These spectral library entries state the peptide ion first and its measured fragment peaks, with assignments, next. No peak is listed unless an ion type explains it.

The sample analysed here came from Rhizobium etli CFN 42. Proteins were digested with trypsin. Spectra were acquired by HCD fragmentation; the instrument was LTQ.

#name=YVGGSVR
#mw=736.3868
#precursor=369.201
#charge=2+
|Mass|norm. int.|label|
|:---|:---|:---|
|136.076|83|imm Y|
|158.093|3|y1-NH3|
|159.113|1|internal-SV-CO|
|175.119|16|y1|
|187.108|1|internal-SV|
|202.083|3|internal-GGS|
|235.145|53|a2|
|257.161|4|y2-NH3|
|263.140|3|b2|
|274.188|3|y2|
|301.151|2|internal-VGGS|
|344.193|2|y3-NH3|
|418.242|4|y4|
|457.253|3|y5-H2O|
|458.236|6|y5-NH3|
|475.263|100|y5|
|574.332|20|y6|
//
Certainty: confident

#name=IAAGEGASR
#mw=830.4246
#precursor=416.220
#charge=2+
|Mass|norm. int.|label|
|:---|:---|:---|
|115.087|3|internal-AA-CO|
|129.066|2|internal-AG|
|143.082|2|internal-AA|
|157.134|37|a2|
|158.093|2|y1-NH3|
|175.120|12|y1|
|185.129|35|b2|
|187.072|2|internal-GE|
|200.104|2|internal-AAG|
|244.093|1|internal-GEG|
|245.125|3|y2-NH3|
|251.125|1|y5-H2O^2|
|256.166|3|b3|
|258.109|2|internal-AGE|
|262.152|2|y2|
|316.163|1|y3-NH3|
|329.149|2|internal-AAGE|
|333.189|2|y3|
|373.183|2|y4-NH3|
|390.211|23|y4|
|501.243|1|y5-H2O|
|519.254|7|y5|
|558.264|1|y6-H2O|
|559.248|2|y6-NH3|
|576.275|37|y6|
|629.302|3|y7-H2O|
|630.286|3|y7-NH3|
|647.312|100|y7|
|700.338|1|y8-H2O|
|701.325|1|y8-NH3|
|718.350|66|y8|
//
Certainty: confident

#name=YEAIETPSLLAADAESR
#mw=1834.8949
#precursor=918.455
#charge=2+
|Mass|norm. int.|label|
|:---|:---|:---|
|136.076|7|imm Y|
|157.134|6|internal-AI-CO|
|175.119|7|y1|
|185.129|4|internal-AI|
|201.087|3|internal-EA|
|243.134|3|internal-IE|
|262.152|6|y2|
|265.119|12|a2|
|275.104|1|b2-H2O|
|293.114|35|b2|
|314.172|4|internal-EAI|
|344.181|2|internal-IET|
|364.151|47|b3|
|391.195|2|y3|
|415.220|2|internal-AIET|
|449.240|7|a4|
|462.231|13|y4|
|477.235|4|b4|
|577.262|4|y5|
|606.279|2|b5|
|615.822|2|y12^2|
|648.297|6|y6|
|689.316|2|b6-H2O|
|707.326|2|b6|
|719.333|12|y7|
|832.418|13|y8|
|945.499|4|y9|
|1032.535|7|y10|
|1111.572|3|y11-H2O|
|1129.587|100|y11|
|1212.629|2|y12-H2O|
|1230.635|33|y12|
|1341.667|8|y13-H2O|
|1359.678|37|y13|
|1472.763|7|y14|
|1543.799|5|y15|
//
Certainty: confident

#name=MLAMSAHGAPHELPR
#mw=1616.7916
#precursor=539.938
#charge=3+
|Mass|norm. int.|label|
|:---|:---|:---|
|110.072|40|imm H|
|175.120|47|y1|
|217.138|100|a2|
|245.133|31|b2|
|316.170|18|b3|
|385.257|11|y3|
|435.703|11|b9^2|
|458.564|10|y13^3|
|507.269|36|y9^2|
|542.788|9|y10^2|
|586.304|29|y11^2|
|651.824|29|y12^2|
|678.338|9|y13-H2O^2|
|687.343|85|y13^2|
|743.885|26|y14^2|
|748.413|47|y6|
|819.454|10|y7|
|870.400|17|b9|
|876.471|56|y8|
|1013.531|15|y9|
//
Certainty: confident